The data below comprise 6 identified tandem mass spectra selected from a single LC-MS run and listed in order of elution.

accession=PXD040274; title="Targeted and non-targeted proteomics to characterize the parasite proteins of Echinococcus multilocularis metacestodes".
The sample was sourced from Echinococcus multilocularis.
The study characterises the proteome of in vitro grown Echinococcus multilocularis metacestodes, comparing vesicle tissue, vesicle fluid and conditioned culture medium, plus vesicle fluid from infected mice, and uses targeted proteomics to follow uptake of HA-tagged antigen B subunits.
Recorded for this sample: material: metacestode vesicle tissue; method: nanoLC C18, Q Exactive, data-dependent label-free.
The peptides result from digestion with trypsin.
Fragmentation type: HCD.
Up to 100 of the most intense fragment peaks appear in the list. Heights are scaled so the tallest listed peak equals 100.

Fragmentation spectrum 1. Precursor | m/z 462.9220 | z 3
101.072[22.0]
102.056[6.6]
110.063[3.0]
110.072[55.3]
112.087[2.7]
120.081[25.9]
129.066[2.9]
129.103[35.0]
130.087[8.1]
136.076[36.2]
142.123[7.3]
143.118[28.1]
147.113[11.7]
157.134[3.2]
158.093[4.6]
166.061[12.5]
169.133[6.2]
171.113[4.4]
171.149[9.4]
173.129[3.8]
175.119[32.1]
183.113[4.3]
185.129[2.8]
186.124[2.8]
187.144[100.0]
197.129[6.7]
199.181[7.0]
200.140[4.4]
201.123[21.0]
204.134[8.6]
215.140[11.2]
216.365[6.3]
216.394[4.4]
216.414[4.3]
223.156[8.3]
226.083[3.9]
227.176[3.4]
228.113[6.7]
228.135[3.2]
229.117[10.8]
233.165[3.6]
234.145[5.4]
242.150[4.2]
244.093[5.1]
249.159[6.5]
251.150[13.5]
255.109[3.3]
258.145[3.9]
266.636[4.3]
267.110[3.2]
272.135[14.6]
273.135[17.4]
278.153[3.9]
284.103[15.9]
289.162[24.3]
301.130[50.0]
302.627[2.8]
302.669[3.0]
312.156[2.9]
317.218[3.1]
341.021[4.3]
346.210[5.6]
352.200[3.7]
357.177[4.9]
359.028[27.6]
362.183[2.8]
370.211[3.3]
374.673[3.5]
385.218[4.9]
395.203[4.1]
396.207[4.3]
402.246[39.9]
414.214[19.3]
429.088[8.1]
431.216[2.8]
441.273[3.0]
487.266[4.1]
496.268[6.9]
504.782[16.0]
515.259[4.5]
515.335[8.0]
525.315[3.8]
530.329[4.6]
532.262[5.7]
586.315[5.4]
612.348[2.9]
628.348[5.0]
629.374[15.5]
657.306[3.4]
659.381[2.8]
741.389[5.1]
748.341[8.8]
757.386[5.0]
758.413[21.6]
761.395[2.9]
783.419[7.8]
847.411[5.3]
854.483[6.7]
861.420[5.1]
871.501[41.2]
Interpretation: TLYHLENLINR as its M+1 isotope, probability 0.99
Elemental formula: C62H100N18O18
Bond coverage: 9 of 10
Order not fixed by the main ion series: T1-L2
Peak annotations:
m/z 102.06: immonium E
m/z 110.07: immonium H
m/z 112.09: immonium R-NH3
m/z 136.08: immonium Y
m/z 158.09: y1-NH3
m/z 175.12: y1
m/z 187.14: a2
m/z 197.13: b2-H2O
m/z 199.18: internal-LI-CO
m/z 200.14: internal-NL-CO
m/z 215.14: b2
m/z 223.16: internal-HL-CO
m/z 226.08: internal-EN-H2O
m/z 227.18: internal-LI
m/z 228.14: internal-NL
m/z 244.09: internal-EN
m/z 251.15: internal-HL
m/z 272.14: y2-NH3
m/z 273.14: internal-YH-CO
m/z 289.16: y2
m/z 301.13: internal-YH
m/z 357.18: internal-LEN
m/z 385.22: y3-NH3
m/z 402.25: y3
m/z 414.21: internal-LYH
m/z 487.27: a4
m/z 496.27: y8-NH3++
m/z 504.78: y8++
m/z 515.26: b4
m/z 515.34: y4
m/z 586.32: y9++
m/z 612.35: y5-NH3
m/z 628.35: b5
m/z 629.37: y5
m/z 741.39: y6-NH3
m/z 757.39: b6
m/z 758.41: y6
m/z 854.48: y7-NH3
m/z 871.50: y7

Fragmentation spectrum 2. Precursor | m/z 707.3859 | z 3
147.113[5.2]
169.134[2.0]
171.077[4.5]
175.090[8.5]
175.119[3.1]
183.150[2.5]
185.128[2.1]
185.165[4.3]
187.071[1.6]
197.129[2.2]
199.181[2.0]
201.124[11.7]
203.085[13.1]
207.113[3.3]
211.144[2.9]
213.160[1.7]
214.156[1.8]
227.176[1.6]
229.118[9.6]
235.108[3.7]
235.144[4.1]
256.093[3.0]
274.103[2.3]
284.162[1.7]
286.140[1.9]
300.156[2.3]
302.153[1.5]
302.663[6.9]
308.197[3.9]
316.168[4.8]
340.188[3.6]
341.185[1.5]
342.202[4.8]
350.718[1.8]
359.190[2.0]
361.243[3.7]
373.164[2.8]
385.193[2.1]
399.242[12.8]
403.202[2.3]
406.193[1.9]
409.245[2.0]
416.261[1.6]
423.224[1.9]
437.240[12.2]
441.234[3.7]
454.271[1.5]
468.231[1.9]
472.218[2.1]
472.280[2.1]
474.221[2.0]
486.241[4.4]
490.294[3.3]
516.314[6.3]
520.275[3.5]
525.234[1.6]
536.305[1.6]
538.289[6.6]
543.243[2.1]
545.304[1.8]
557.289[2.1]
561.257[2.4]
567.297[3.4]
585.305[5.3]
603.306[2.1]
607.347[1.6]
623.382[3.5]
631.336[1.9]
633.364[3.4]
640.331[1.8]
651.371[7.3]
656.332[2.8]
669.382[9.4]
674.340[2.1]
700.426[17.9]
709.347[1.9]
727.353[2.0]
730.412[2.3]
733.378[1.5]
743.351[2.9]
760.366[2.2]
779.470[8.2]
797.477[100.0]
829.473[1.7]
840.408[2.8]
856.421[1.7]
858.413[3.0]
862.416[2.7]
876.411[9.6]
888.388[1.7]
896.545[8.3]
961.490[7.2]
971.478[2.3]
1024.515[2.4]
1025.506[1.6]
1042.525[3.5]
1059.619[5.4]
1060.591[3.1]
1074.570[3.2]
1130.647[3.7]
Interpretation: MALSTVGTDIAYVPPLETLK as its M+1 isotope, probability 0.99
Elemental formula: C96H159N21O30S
Bond coverage: 14 of 19
Order not fixed by the main ion series: M1-A2, T5-V6, T8-D9, P15-L16, T18-L19
Peak annotations:
m/z 147.11: y1
m/z 169.13: internal-VP-CO
m/z 175.09: a2
m/z 183.15: internal-PL-CO
m/z 185.13: internal-AL
m/z 197.13: internal-VP
m/z 201.12: internal-LS
m/z 203.09: b2
m/z 207.11: internal-AY-CO
m/z 211.14: internal-PL
m/z 229.12: internal-DI
m/z 235.11: internal-AY
m/z 256.09: internal-GTD-H2O
m/z 274.10: internal-GTD
m/z 300.16: internal-DIA
m/z 308.20: internal-PPL
m/z 316.17: b3
m/z 340.19: internal-PLE
m/z 342.20: y6-NH3++
m/z 350.72: y6++
m/z 359.19: internal-TVGT
m/z 361.24: y3
m/z 385.19: b4-H2O
m/z 399.24: y7++
m/z 403.20: b4
m/z 437.24: internal-PPLE
m/z 441.23: internal-PLET
m/z 472.28: y4-H2O
m/z 486.24: b5-H2O
m/z 490.29: y4
m/z 538.29: internal-PPLET
m/z 585.31: b6-H2O
m/z 603.31: b6
m/z 651.37: internal-PPLETL
m/z 700.43: y6
m/z 730.41: y13++
m/z 779.47: y7-H2O
m/z 797.48: y7
m/z 858.41: b9-H2O
m/z 876.41: b9
m/z 896.55: y8
m/z 971.48: b10-H2O
m/z 1042.53: b11-H2O
m/z 1059.62: y9
m/z 1130.65: y10

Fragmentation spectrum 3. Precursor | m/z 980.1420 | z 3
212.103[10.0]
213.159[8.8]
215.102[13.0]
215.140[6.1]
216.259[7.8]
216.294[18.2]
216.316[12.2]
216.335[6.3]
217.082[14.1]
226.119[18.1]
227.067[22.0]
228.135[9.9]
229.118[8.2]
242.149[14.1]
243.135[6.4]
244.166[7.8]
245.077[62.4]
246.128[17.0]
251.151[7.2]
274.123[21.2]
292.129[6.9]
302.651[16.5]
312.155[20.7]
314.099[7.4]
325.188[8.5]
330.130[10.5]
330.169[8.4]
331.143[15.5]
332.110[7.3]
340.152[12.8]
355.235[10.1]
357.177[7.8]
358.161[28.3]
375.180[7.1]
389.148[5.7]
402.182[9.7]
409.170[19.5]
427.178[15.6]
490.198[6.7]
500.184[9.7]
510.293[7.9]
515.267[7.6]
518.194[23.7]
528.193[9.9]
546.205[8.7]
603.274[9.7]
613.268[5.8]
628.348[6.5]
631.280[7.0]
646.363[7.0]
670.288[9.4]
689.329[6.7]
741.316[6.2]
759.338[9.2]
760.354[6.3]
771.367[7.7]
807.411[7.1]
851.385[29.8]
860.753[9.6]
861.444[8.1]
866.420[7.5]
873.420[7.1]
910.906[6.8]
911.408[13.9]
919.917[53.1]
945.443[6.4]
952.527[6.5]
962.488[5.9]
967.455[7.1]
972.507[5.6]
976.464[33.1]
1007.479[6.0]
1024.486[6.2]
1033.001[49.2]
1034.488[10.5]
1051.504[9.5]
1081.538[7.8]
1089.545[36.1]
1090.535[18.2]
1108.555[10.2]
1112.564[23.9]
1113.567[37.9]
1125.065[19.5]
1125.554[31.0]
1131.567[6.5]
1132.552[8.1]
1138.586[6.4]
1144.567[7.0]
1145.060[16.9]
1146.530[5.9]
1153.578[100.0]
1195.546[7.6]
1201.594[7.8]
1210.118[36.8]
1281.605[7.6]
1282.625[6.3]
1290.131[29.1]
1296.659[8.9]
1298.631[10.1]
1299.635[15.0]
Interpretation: EDIC[Carbamidomethyl]LGAILIHC[Carbamidomethyl]TGTTAGFMESLRDR as its M+2 isotope, probability 0.99
Elemental formula: C123H202N36O41S3
Bond coverage: 13 of 25
Order not fixed by the main ion series: E1-D2, T13-T15, T16-E21, S22-R26
Peak annotations:
m/z 217.08: a2
m/z 227.07: b2-H2O
m/z 229.12: internal-DI
m/z 242.15: internal-LGA
m/z 245.08: b2
m/z 246.13: internal-IC[Carbamidomethyl]-CO
m/z 251.15: internal-IH
m/z 274.12: internal-IC[Carbamidomethyl]
m/z 330.17: a3
m/z 331.14: internal-C[Carbamidomethyl]LG
m/z 340.15: b3-H2O
m/z 355.24: internal-LGAI
m/z 358.16: b3
m/z 389.15: internal-DIC[Carbamidomethyl]
m/z 402.18: internal-C[Carbamidomethyl]LGA
m/z 490.20: a4
m/z 500.18: b4-H2O
m/z 518.19: b4
m/z 613.27: b5-H2O
m/z 628.35: y5-H2O
m/z 631.28: b5
m/z 646.36: y5
m/z 670.29: b6-H2O
m/z 689.33: b12-H2O++
m/z 741.32: b7-H2O
m/z 759.34: b7
m/z 771.37: y14++
m/z 851.39: y15++
m/z 910.91: y16-H2O++
m/z 911.41: y16-NH3++
m/z 919.92: y16++
m/z 967.46: y17-H2O++
m/z 976.46: y17++
m/z 1024.49: y18-NH3++
m/z 1033.00: y18++
m/z 1089.55: y19++
m/z 1125.07: y20++
m/z 1144.57: y21-H2O++
m/z 1145.06: y21-NH3++
m/z 1153.58: y21++
m/z 1201.59: y22-NH3++
m/z 1210.12: y22++
m/z 1281.61: y23-NH3++
m/z 1282.63: y11
m/z 1290.13: y23++

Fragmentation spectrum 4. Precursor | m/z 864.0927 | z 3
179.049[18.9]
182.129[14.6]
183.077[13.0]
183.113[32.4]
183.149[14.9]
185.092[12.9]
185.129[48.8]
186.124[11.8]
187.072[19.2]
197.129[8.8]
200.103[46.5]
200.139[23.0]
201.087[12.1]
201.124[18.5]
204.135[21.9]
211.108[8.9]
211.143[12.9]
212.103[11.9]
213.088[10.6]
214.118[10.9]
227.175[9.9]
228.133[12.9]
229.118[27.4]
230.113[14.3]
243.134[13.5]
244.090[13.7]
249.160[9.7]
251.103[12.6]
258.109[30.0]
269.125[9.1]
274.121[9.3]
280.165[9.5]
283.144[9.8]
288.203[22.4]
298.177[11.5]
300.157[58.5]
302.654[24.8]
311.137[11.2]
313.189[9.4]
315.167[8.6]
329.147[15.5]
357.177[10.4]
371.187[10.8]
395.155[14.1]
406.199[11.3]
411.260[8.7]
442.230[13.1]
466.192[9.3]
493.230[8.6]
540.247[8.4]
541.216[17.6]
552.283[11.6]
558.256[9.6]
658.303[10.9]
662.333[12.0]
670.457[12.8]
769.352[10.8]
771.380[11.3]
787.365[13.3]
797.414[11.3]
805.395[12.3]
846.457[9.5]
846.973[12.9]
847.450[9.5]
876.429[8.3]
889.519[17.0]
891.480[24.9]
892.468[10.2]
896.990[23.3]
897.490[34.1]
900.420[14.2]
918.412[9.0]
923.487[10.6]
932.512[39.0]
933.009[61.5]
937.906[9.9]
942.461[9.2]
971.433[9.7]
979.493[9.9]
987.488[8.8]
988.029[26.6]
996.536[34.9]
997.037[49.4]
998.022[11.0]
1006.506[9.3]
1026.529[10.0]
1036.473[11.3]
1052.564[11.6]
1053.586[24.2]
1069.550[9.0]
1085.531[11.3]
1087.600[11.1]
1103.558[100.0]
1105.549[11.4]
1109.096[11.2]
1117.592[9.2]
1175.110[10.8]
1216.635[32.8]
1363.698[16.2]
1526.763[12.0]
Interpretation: ALDAAESYLEYFLPDTKTDIEGK as its M+1 isotope, probability 0.99
Elemental formula: C117H177N25O41
Bond coverage: 13 of 22
Order not fixed by the main ion series: A1-L2, E6-S7, Y8-E10, T16-K17, T18-E21, G22-K23
Peak annotations:
m/z 185.13: b2
m/z 186.12: y2-H2O
m/z 204.14: y2
m/z 258.11: internal-DAA
m/z 300.16: b3
m/z 315.17: y3-H2O
m/z 371.19: b4
m/z 406.20: internal-YLE
m/z 442.23: b5
m/z 493.23: internal-ESYL
m/z 552.28: y10++
m/z 658.30: b7
m/z 662.33: y6
m/z 876.43: y15-NH3++
m/z 891.48: y8
m/z 1006.51: y9
m/z 1103.56: y10
m/z 1216.64: y11
m/z 1363.70: y12
m/z 1526.76: y13

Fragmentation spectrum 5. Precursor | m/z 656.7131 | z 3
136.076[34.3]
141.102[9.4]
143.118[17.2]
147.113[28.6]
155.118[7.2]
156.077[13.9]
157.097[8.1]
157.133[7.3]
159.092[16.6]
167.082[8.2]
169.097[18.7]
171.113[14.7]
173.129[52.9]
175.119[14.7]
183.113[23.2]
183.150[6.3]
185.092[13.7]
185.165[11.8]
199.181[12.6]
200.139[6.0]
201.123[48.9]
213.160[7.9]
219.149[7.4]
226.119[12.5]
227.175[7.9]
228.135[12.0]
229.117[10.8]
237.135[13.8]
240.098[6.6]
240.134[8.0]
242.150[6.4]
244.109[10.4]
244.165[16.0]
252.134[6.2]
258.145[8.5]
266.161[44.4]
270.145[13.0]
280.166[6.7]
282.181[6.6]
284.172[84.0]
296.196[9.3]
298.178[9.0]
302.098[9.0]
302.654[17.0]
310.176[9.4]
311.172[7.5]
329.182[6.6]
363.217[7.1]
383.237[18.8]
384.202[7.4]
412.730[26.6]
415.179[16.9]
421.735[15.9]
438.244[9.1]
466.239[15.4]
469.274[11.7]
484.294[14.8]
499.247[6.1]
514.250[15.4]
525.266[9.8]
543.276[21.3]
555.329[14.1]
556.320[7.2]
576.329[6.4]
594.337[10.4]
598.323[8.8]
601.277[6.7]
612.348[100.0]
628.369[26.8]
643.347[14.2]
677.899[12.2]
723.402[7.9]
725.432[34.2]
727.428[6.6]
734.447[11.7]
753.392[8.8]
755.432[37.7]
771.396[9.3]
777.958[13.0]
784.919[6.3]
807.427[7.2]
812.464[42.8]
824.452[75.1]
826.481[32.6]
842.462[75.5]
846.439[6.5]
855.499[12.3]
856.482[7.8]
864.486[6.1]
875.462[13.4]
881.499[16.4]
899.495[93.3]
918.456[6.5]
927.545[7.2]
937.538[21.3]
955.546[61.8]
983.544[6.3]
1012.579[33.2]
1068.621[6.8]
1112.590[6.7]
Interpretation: KLDADLVSILSSLGATVHK as its M+1 isotope, probability 0.99
Elemental formula: C87H151N23O28
Bond coverage: 13 of 18
Order not fixed by the main ion series: K1-D5, L6-V7
Peak annotations:
m/z 143.12: internal-LG-CO
m/z 147.11: y1
m/z 171.11: internal-LG
m/z 173.13: internal-SI-CO
m/z 183.11: internal-SI-H2O
m/z 185.17: internal-LV-CO
m/z 199.18: internal-IL-CO
m/z 201.12: internal-SI
m/z 213.16: internal-LV
m/z 227.18: internal-IL
m/z 229.12: internal-LD
m/z 237.14: internal-VH
m/z 240.13: internal-SLG-H2O
m/z 242.15: internal-LGA
m/z 258.15: internal-SLG
m/z 266.16: y2-H2O
m/z 284.17: y2
m/z 302.10: internal-DAD
m/z 329.18: internal-SLGA
m/z 363.22: y7++
m/z 383.24: y3
m/z 412.73: b8-H2O++
m/z 421.74: b8++
m/z 469.27: b9-H2O++
m/z 484.29: y4
m/z 525.27: b5-H2O
m/z 543.28: b5
m/z 555.33: y5
m/z 594.34: y6-H2O
m/z 612.35: y6
m/z 725.43: y7
m/z 755.43: b7
m/z 812.46: y8
m/z 824.45: b8-H2O
m/z 842.46: b8
m/z 899.50: y9
m/z 937.54: b9-H2O
m/z 955.55: b9
m/z 1012.58: y10
m/z 1068.62: b10

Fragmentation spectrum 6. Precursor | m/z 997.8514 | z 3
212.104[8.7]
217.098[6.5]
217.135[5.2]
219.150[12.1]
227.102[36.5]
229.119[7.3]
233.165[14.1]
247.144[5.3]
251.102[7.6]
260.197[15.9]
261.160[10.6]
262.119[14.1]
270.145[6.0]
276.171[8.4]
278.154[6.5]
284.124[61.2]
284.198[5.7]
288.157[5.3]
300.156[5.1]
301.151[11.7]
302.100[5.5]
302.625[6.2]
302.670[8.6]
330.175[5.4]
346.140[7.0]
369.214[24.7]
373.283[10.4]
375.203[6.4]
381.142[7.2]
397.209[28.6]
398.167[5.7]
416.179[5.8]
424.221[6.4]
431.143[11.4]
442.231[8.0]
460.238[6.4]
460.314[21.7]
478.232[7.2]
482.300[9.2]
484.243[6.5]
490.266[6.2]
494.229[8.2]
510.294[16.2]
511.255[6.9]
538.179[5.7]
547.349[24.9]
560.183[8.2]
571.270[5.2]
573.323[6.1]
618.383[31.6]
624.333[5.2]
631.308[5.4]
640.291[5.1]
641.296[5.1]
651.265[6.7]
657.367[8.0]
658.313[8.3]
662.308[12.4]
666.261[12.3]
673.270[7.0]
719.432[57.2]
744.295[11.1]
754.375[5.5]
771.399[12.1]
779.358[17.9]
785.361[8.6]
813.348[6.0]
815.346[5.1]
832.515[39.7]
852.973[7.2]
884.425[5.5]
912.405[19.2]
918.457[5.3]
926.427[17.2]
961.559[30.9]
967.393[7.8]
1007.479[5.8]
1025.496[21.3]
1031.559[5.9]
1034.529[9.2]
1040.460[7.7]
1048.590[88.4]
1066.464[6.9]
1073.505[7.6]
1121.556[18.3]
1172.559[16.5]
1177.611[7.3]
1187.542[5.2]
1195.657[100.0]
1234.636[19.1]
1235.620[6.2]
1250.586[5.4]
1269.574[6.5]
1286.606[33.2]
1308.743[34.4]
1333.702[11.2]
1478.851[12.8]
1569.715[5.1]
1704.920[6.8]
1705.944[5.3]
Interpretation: VFKDGDSYLFNPEGLLFSEITASSLLK as its M+1 isotope, probability 0.99
Elemental formula: C139H212N30O43
Bond coverage: 20 of 26
Order not fixed by the main ion series: V1-F2, K3-D4, G5-D6, S7-Y8, P12-E13, L26-K27
Peak annotations:
m/z 212.10: internal-NP
m/z 219.15: a2
m/z 227.10: internal-PE
m/z 233.17: internal-LF-CO
m/z 247.14: b2
m/z 251.10: internal-SY
m/z 260.20: y2
m/z 261.16: internal-LF
m/z 262.12: internal-FN
m/z 270.15: internal-SSL-H2O
m/z 276.17: internal-FK
m/z 284.12: internal-PEG
m/z 284.20: internal-GLL
m/z 288.16: internal-SSL
m/z 300.16: internal-EGL
m/z 301.15: internal-KDG
m/z 373.28: y3
m/z 375.20: internal-LFN
m/z 397.21: internal-PEGL
m/z 398.17: internal-NPEG
m/z 416.18: internal-KDGD
m/z 424.22: internal-YLF
m/z 460.31: y4
m/z 490.27: b4
m/z 510.29: internal-PEGLL
m/z 511.26: internal-SYLF
m/z 547.35: y5
m/z 618.38: y6
m/z 662.31: b6
m/z 719.43: y7
m/z 785.36: b14++
m/z 832.52: y8
m/z 852.97: y16++
m/z 912.41: b8
m/z 961.56: y9
m/z 1007.48: b9-H2O
m/z 1025.50: b9
m/z 1031.56: y10-NH3
m/z 1048.59: y10
m/z 1172.56: b10
m/z 1195.66: y11
m/z 1269.57: b11-NH3
m/z 1286.61: b11
m/z 1308.74: y12
m/z 1478.85: y14
m/z 1569.72: b14